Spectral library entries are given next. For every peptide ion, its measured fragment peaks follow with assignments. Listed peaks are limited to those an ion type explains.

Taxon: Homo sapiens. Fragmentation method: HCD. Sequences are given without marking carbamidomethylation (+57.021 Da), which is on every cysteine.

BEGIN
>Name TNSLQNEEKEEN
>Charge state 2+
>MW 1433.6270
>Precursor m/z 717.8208
  Ion m/z    height       ion
=============================
   101.07       142 Q immonium
   102.06       186 E immonium
   133.06       638        y1
   173.13       139 internal SL-CO
   188.10        90        a2
   198.09        78    b2-H2O
   199.07       140    b2-NH3
   201.12        88 internal SL
   202.08        63 internal NS
   216.10       999        b2
   240.13       127 internal EK-H2O
   241.08        79 internal EE-H2O
   242.15        59 internal LQ
   244.09       382    y2-H2O
   258.14        73 internal EK
   259.09        84 internal EE
   275.13        65        a3
   285.12       545    b3-H2O
   286.10        99    b3-NH3
   303.13       605        b3
   315.17        29 internal NSL
   369.18        83 internal EEK-H2O
   372.15        46 internal QNE
   373.14       131    y3-H2O
   387.19        85 internal EEK
   388.22        26        a4
   398.20       167    b4-H2O
   399.19        59    b4-NH3
   416.22        71        b4
   443.22        28 internal NSLQ
   502.22        68    y4-NH3
   519.24       298        y4
   527.25        29    b5-NH3
   544.27        49        b5
   630.27       173    y5-H2O
   631.26        66    y5-NH3
   648.28       198        y5
   759.32       178    y6-H2O
   760.31        74    y6-NH3
   777.33       124        y6
   873.35        51    y7-H2O
   874.35       105    y7-NH3
   891.37       271        y7
  1001.42       120    y8-H2O
  1002.40       306    y8-NH3
  1019.44       113        y8
  1115.48        25    y9-NH3
  1132.50        65        y9
  1173.53        59       b10
  1202.51        65   y10-NH3
  1219.55       108       y10
END
P(correct): 99%

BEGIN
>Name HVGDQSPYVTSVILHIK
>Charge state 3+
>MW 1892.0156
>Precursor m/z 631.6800
  Ion m/z    height       ion
=============================
   110.07       203 H immonium
   129.10       116    y1-H2O
   130.09        39    y1-NH3
   136.08        83 Y immonium
   147.11       128        y1
   161.09        27 internal TS-CO
   171.08        72 internal TS-H2O
   173.13        43 internal VT-CO
   183.11        29 internal VT-H2O
   189.09        67 internal TS
   199.18        88 internal IL-CO
   201.12        66 internal VT
   209.14       229        a2
   223.16        37 internal LH-CO
   227.18       104 internal IL
   233.13       169 internal PY-CO
   237.13       270        b2
   244.09        24 internal DQ
   251.15       169 internal LH
   260.20       182        y2
   261.12       157 internal PY
   352.16        92 b7-H2O^2+
   360.19        39 internal PYV
   361.17        35     b7^2+
   364.23       136 internal ILH
   388.15        30 internal GDQS
   397.26       258        y3
   405.27        29     y7^2+
   409.18        86        b4
   442.70        40     b8^2+
   455.79        36     y8^2+
   461.24        30 internal PYVT
   463.30        23 internal VILH
   477.32        41 internal ILHI
   492.23        38     b9^2+
   505.33        25     y9^2+
   510.34       399        y4
   533.75        21 b10-H2O^2+
   537.24       159        b5
   542.76        41    b10^2+
   606.26       571    b6-H2O
   623.42       558        y5
   624.27       586        b6
   626.01        24  p-NH3^3+
   626.79        25 b12-H2O^2+
   635.38        31    y11^2+
   722.49       412        y6
   809.53       603        y7
   866.39        27    b8-H2O
   884.39       779        b8
   910.57       999        y8
   983.46       302        b9
  1009.64       176        y9
  1084.51        32       b10
  1153.53        88   b11-H2O
  1171.55        25       b11
  1269.76       105       y11
END
P(correct): 99%

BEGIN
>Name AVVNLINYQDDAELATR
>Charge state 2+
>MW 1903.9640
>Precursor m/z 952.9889
  Ion m/z    height       ion
=============================
   136.08        13 Y immonium
   143.12        54        a2
   171.11       123        b2
   175.12        91        y1
   200.14        23 internal NL-CO
   214.12        82 internal VN
   228.13        76 internal NL
   270.18        90        b3
   276.17       206        y2
   327.20        96 internal VNL
   341.22        81 internal NLI
   347.20       274        y3
   367.20        18    b4-NH3
   384.22       222        b4
   440.29        16 internal VNLI
   455.26        17 internal NLIN
   460.29       215        y4
   469.31       127        a5
   480.28       182    b5-NH3
   497.31       549        b5
   582.40        80        a6
   589.33        79        y5
   593.36       194    b6-NH3
   610.39       300        b6
   660.37        65        y6
   707.41        95    b7-NH3
   724.44        78        b7
   761.38        27    y13^2+
   775.39        88        y7
   809.88        22 y14-NH3^2+
   818.41        94    y14^2+
   859.42        19 y15-NH3^2+
   867.93        75    y15^2+
   870.47        87    b8-NH3
   887.50       121        b8
   890.42       278        y8
   943.99        29  p-H2O^2+
   944.48       229  p-NH3^2+
  1001.46        27    y9-NH3
  1015.55        20        b9
  1018.48       398        y9
  1181.54       391       y10
  1278.57        75   y11-NH3
  1295.59       999       y11
  1408.67       458       y12
  1409.67       499  y12 iso1
  1445.70        28       b13
  1635.79        68       y14
END
P(correct): 99%

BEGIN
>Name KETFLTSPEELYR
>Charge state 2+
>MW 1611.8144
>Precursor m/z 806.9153
  Ion m/z    height       ion
=============================
   101.11        77        a1
   102.06        32 E immonium
   120.08       184 F immonium
   136.08       113 Y immonium
   175.12       133        y1
   221.13        70 internal TF-CO
   227.10        53 internal PE
   240.13       345    b2-H2O
   249.12       104 internal TF
   258.15       216        b2
   338.18        57        y2
   341.18        27    b3-H2O
   359.19       162        b3
   360.16        52 internal ETF-H2O
   362.21        57 internal TFL
   378.16        31 internal ETF
   451.27        66        y3
   463.26        27 internal TFLT
   478.27        54        a4
   488.25        28    b4-H2O
   506.26       136        b4
   580.31        81        y4
   591.35       125        a5
   601.33        33    b5-H2O
   619.34       184        b5
   702.38        81    b6-H2O
   720.39        91        b6
   789.41       121    b7-H2O
   790.40        89    b7-NH3
   797.91       231  p-H2O^2+
   798.41       273  p-NH3^2+
   893.43       591        y7
   994.48       999        y8
  1107.56       569        y9
  1254.63       296       y10
  1275.64        27       b11
  1276.64        28  b11 iso1
  1337.67        23   y11-H2O
  1338.66        27   y11-NH3
  1355.68       488       y11
  1484.73       215       y12
END
P(correct): 99%

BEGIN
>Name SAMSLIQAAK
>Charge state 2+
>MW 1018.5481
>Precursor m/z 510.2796
  Ion m/z    height       ion
=============================
   129.10        54    y1-H2O
   130.09        16    y1-NH3
   131.08       295        a2
   147.11        46        y1
   159.08       288        b2
   191.08        40 internal MS-CO
   200.14        25    y2-H2O
   201.07        15 internal MS-H2O
   201.12        20    y2-NH3
   218.15        49        y2
   219.08        73 internal MS
   289.19        81        y3
   290.12        84        b3
   313.18        14 internal IQA
   314.15        29 internal MSL-H2O
   332.16        14 internal MSL
   359.14        52    b4-H2O
   377.15        62        b4
   384.22        16 internal IQAA
   399.23        16    y4-H2O
   400.22        38    y4-NH3
   417.24       139        y4
   422.24        65 y8-H2O^2+
   431.25       257     y8^2+
   457.76        16 y9-H2O^2+
   462.24        20        a5
   472.22        39    b5-H2O
   490.23        31        b5
   501.27        70  p-H2O^2+
   513.30        17    y5-NH3
   530.33       346        y5
   603.32        15        b6
   643.41       307        y6
   712.43        20    y7-H2O
   730.44       999        y7
   843.48        32    y8-H2O
   861.48       634        y8
   932.52        18        y9
END
P(correct): 99%

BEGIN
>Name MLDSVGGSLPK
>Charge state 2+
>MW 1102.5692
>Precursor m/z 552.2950
  Ion m/z    height       ion
=============================
   129.10        61    y1-H2O
   130.09        12    y1-NH3
   147.11        40        y1
   201.12        25 internal SL
   203.07        34 internal DS
   217.14       999        a2
   226.16        55    y2-H2O
   229.12        42 internal LD
   244.17       378        y2
   245.13       220        b2
   284.12        40 internal DSV-H2O
   298.14        26 internal LDS-H2O
   302.14        11 internal DSV
   316.15        14 internal LDS
   357.25        47        y3
   360.16       123        b3
   429.18        64    b4-H2O
   447.20        29        b4
   501.31        54        y5
   558.33       374        y6
   657.40       122        y7
   744.43       276        y8
   841.45        62    y9-H2O
   859.46       748        y9
   972.54       132       y10
END
P(correct): 99%